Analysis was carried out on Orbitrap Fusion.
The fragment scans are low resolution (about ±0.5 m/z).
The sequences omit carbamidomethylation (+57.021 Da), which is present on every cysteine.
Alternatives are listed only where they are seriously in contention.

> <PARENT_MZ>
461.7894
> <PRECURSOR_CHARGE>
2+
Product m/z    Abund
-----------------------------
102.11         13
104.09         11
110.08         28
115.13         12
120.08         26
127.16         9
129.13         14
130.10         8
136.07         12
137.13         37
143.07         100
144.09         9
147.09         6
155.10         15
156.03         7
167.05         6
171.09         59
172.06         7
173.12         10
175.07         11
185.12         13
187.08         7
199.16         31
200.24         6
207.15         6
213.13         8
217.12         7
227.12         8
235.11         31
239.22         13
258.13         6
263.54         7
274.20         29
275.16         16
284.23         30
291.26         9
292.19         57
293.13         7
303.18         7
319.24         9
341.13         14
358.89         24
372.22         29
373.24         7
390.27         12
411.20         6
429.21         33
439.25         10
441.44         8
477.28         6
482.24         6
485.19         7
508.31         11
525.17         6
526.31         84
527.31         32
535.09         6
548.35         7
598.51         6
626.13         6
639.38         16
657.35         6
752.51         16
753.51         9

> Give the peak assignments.
155.10 y1
292.19 y2
429.21 y3
526.31 y4
639.38 y5
752.51 y6
171.09 b2
284.23 b3
137.13 y1-H2O
274.20 y2-H2O
411.20 y3-H2O
508.31 y4-H2O
143.07 a2
110.08 imm(H)
527.31 y4 M+1
753.51 y6 M+1

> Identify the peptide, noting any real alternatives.
AVLIPHHK[Label:13C(6)15N(2)], probability 99%

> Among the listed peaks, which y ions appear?
y1, y2, y3, y4, y5 and y6.

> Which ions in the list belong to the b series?
b2 and b3.

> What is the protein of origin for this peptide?
SEC23-interacting protein (SEC23IP, Q9Y6Y8), residues 843 to 850.